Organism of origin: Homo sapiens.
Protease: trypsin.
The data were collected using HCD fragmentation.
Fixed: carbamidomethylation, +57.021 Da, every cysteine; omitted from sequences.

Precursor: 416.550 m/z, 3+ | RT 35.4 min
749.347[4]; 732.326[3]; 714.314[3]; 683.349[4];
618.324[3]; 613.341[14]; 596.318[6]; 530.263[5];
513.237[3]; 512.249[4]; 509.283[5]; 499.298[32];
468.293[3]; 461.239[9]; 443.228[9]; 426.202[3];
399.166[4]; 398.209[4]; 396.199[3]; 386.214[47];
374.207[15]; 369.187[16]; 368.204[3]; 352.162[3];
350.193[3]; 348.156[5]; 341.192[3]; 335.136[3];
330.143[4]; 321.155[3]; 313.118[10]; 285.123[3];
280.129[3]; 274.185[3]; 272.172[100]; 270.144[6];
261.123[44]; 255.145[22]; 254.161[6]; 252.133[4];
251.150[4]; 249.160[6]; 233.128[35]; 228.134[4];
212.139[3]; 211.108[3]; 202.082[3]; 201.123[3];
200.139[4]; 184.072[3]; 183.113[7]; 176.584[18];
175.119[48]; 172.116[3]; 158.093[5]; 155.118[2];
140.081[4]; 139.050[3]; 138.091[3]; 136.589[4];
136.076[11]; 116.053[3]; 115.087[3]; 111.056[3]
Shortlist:
#1 PYISSSNLNPR [0.99]
Mods: none; Formula: C54H86N16O18; Calculated mass: 1246.6306 Da; Bond coverage: 8 of 10; Source protein: Pregnancy-specific beta-1-glycoprotein 9 (PSG9, Q00887); Species: Homo sapiens; Stretches of unproven order: P1-Y2
Ions assigned:
272.172  y2
175.119  y1
386.214  y3
261.123  b2
233.128  a2
499.298  y4
255.145  y2-NH3
369.187  y3-NH3
374.207  b3
613.341  y5
136.076  imm Y
443.228  b4-H2O
461.239  b4
183.113  int(IS-H2O)
596.318  y5-NH3
254.161  y2-H2O
158.093  y1-NH3
530.263  b5-H2O
228.134  int(NL)
683.349  y6-NH3
749.347  b7
136.589  y2²⁺
200.139  int(NL-CO)
201.123  int(IS)
732.326  b7-NH3
184.072  int(SN-H2O)
202.082  int(SN)
368.204  y3-H2O